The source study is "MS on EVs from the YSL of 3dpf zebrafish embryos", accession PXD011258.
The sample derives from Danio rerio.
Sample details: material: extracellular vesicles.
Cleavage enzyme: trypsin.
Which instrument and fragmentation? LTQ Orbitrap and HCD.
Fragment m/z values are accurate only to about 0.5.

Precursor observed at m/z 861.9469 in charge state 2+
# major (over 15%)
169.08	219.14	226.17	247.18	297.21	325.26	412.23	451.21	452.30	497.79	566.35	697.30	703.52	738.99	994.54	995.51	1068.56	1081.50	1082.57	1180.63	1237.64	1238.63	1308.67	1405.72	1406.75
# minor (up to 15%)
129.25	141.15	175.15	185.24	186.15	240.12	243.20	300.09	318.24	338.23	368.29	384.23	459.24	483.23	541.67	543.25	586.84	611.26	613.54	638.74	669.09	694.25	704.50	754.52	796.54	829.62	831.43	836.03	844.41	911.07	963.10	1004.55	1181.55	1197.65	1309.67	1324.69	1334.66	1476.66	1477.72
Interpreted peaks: 175.15 y(1); 338.23 y(2); 451.21 y(3); 566.35 y(4); 697.30 y(5); 796.54 y(6); 994.54 y(8); 497.79 y(8)^2; 1081.50 y(9); 1180.63 y(10); 1237.64 y(11); 1308.67 y(12); 1405.72 y(13); 703.52 y(13)^2; 1476.66 y(14); 738.99 y(14)^2; 247.18 b(2); 318.24 b(3); 543.25 b(6); 300.09 b(3)-18; 219.14 a(2); 452.30 y(3)+i; 995.51 y(8)+i; 1082.57 y(9)+i; 1181.55 y(10)+i; 1238.63 y(11)+i; 1309.67 y(12)+i; 1406.75 y(13)+i; 1477.72 y(14)+i
Call: VFAPAGVSPTVMN[Deamidated]LYR
Confidence: 0.98
Formula: C79H123N19O22S
Calculated monoisotopic mass: 1721.8811 Da
Explained intensity: 67%
Cleavages seen: 13 of 15
Measured neutral mass: 1721.879 Da